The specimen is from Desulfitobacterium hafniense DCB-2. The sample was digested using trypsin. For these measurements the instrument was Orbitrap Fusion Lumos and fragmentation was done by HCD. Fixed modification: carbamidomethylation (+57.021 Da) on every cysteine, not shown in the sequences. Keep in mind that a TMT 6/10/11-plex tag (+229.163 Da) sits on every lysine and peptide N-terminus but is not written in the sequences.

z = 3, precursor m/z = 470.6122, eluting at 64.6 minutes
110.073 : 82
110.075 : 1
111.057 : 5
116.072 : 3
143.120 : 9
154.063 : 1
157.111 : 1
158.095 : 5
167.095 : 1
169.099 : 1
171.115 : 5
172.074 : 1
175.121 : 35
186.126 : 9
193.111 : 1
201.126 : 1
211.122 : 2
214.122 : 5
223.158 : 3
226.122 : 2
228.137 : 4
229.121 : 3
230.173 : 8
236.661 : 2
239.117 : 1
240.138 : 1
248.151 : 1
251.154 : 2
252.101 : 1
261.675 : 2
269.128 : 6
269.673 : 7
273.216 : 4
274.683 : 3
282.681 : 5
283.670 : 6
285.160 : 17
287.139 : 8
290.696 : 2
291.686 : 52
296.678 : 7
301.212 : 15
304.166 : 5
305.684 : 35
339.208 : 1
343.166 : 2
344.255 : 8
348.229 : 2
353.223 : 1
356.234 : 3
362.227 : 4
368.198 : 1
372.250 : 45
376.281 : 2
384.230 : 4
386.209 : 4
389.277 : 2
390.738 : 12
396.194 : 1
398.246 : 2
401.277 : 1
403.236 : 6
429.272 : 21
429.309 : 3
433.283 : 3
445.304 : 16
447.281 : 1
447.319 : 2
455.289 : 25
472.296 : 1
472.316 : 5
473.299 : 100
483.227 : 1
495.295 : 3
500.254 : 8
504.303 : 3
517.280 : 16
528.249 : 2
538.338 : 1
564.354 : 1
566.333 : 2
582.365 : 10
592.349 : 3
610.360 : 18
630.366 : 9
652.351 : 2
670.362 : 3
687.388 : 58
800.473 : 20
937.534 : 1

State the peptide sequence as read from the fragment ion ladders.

The neutral mass is 1408.815 Da for the 3+ precursor at m/z 470.6122.

We read the y series from the C-terminus, starting from water plus a proton (19.018):
y1 175.121: +156.103 = R
y2 304.166: +129.045 = E
y3 403.236: +99.070 = V
y4 517.280: +114.044 = N
y5 630.366: +113.086 = L/I
y6 687.388: +57.022 = G
y7 800.473: +113.085 = L/I
y8 937.534: +137.061 = H
Delta (MH+ - last y): 472.29 = possibly R + S, after taking off the terminal +229.16 (order not shown)

Here is the b series, read from the N-terminus and starting from a proton (1.007):
b1 301.212: +300.205 = A with the terminal +229.16
b2 372.250: +71.038 = A
b3 473.299: +101.049 = T
b4 610.360: +137.061 = H

Assigned peptide AATHLGINVER, theoretical mass 1408.799 Da. The ladders do not distinguish L from I.

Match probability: 99%
Peak annotations:
175.121,y1
304.166,y2
403.236,y3
517.280,y4
630.366,y5
687.388,y6
800.473,y7
937.534,y8
301.212,b1
372.250,b2
473.299,b3
610.360,b4
305.684,b4++
362.227,b5++
390.738,b6++
447.281,b7++
504.303,b8++
157.111,y1-H2O
158.095,y1-NH3
287.139,y2-NH3
386.209,y3-NH3
500.254,y4-NH3
670.362,y6-NH3
455.289,b3-H2O
592.349,b4-H2O
296.678,b4-H2O++
353.223,b5-H2O++
495.295,b8-H2O++
273.216,a1
344.255,a2
445.304,a3
582.365,a4
143.120,internal LG-CO
171.115,internal LG
186.126,internal NV-CO
201.126,internal VE-CO
211.122,internal TH-CO
214.122,internal NV
223.158,internal HL-CO
228.137,internal IN
229.121,internal VE
239.117,internal TH
251.154,internal HL
285.160,internal GIN
343.166,internal NVE
384.230,internal GINV
398.246,internal LGIN
110.073,Imm-H
230.173,cleaved tag